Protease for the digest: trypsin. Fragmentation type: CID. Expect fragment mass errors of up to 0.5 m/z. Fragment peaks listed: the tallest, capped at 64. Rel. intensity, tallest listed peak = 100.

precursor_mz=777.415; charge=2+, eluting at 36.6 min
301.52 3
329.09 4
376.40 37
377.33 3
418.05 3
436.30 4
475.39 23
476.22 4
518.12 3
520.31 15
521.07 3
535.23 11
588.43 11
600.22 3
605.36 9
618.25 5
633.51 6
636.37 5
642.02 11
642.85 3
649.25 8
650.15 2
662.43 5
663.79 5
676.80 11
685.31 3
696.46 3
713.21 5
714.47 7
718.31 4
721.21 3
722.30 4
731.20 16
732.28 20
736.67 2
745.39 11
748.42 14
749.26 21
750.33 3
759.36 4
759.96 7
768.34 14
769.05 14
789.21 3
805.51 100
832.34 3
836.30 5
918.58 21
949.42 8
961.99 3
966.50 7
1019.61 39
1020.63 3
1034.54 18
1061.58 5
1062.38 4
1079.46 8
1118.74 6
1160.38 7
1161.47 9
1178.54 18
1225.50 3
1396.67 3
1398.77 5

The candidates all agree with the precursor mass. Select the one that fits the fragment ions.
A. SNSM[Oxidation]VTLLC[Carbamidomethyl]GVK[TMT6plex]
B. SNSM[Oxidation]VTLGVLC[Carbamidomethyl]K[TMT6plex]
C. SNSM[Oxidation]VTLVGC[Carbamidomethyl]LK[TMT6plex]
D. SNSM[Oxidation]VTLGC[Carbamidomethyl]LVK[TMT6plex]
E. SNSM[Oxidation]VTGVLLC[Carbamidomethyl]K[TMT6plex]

It is D, SNSM[Oxidation]VTLGC[Carbamidomethyl]LVK[TMT6plex]. Matched b and y ions stand at 14 for A, 14 for B, 13 for C, 17 for D and 11 for E.

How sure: 99%
Fragment assignments: 805.51: y(5); 1019.61: y(7); 376.40: y(1); 475.39: y(2); 918.58: y(6); 749.26: b(7); 732.28: b(7)-NH3; 1178.54: b(11); 768.34: parent-H2O 2+; 748.42: y(4); 535.23: b(5); 588.43: y(3); 676.80: y(10) 2+; 1161.47: b(11)-NH3; 949.42: b(9)-NH3; 1079.46: b(10); 966.50: b(9); 633.51: y(9) 2+; 1118.74: y(8); 1061.58: b(10)-H2O; 618.25: b(6)-H2O; 636.37: b(6); 476.22: y(2) isotope; 436.30: b(4); 750.33: b(7) isotope; 1020.63: y(7) isotope; 518.12: b(5)-NH3; 377.33: y(1) isotope